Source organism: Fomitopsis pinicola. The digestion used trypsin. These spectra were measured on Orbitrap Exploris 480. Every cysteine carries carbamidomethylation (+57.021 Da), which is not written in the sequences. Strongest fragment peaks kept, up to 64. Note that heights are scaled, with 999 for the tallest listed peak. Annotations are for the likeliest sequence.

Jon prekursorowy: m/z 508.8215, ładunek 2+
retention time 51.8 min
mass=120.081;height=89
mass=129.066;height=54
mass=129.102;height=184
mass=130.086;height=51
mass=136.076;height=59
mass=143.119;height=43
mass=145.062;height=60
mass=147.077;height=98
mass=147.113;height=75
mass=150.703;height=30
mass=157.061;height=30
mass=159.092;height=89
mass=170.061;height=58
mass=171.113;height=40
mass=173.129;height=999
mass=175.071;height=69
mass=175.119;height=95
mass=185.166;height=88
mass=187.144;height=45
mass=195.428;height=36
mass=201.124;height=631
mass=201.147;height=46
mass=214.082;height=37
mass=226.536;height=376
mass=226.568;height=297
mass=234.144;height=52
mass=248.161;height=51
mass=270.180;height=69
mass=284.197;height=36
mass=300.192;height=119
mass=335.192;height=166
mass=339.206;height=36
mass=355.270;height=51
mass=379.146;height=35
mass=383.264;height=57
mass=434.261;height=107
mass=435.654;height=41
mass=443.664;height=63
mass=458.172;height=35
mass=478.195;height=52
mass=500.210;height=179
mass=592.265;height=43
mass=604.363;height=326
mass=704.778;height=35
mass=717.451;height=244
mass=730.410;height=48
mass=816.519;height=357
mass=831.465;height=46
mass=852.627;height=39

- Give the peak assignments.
  147.11 (y1 +K) | 248.16 (y2 +T) | 335.19 (y3 +S) | 434.26 (y4 +V) | 604.36 (y6 +GI) | 717.45 (y7 +L) | 816.52 (y8 +V) | 201.12 (b2 +TV) | 300.19 (b3 +V) | 129.10 (y1-H2O) | 130.09 (y1-NH3) | 173.13 (a2) | 143.12 (int. LG-CO) | 171.11 (int. LG) | 270.18 (int. VLG) | 284.20 (int. LGI) | 383.26 (int. VLGI)

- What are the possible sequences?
  TVVLGIVSTK
Posterior probability: 0.99

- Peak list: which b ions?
  b2 and b3.